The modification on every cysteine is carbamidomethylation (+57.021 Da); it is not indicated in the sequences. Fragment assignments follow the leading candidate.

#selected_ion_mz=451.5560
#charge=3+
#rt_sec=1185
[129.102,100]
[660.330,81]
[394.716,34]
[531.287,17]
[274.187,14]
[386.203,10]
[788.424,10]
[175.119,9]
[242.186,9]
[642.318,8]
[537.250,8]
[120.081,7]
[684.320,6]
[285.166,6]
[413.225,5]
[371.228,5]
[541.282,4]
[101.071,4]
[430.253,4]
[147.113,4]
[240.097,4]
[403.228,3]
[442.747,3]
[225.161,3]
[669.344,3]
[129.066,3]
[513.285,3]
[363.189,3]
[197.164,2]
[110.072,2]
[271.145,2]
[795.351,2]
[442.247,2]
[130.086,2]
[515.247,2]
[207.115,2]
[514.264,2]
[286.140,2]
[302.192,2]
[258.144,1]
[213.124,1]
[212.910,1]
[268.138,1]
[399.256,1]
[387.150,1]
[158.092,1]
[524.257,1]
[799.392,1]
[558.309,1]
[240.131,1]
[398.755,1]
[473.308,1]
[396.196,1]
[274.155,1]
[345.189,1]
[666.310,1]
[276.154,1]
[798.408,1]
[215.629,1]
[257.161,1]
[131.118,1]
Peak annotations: 101.07 = Imm-Q; 120.08 = Imm-F; 129.10 = y1-H2O; 130.09 = y1-NH3; 147.11 = y1; 207.12 = b3++; 258.14 = y2-H2O; 268.14 = b2-NH3; 271.15 = b4++; 276.15 = y2; 285.17 = b2; 363.19 = y3; 396.20 = b3-NH3; 413.23 = b3; 513.29 = a4; 524.26 = b4-NH3; 537.25 = y5; 541.28 = b4; 666.31 = y6-H2O; 669.34 = b5; 684.32 = y6; 795.35 = y7-NH3; 798.41 = b6-H2O; 799.39 = b6-NH3
Match: RQQQQFSSSEK [confident, 99%]
Chemical formula: C55H89N19O21
Error: -1.4 ppm
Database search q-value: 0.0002
Taxon: Mus musculus

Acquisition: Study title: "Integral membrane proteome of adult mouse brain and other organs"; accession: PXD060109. The analysed material came from Mus musculus. Experimental condition: genotype: wild type; material: bladder; extract: integral membrane fraction (carbonate-extracted); time: adult. Enzymatic digestion was performed using trypsin.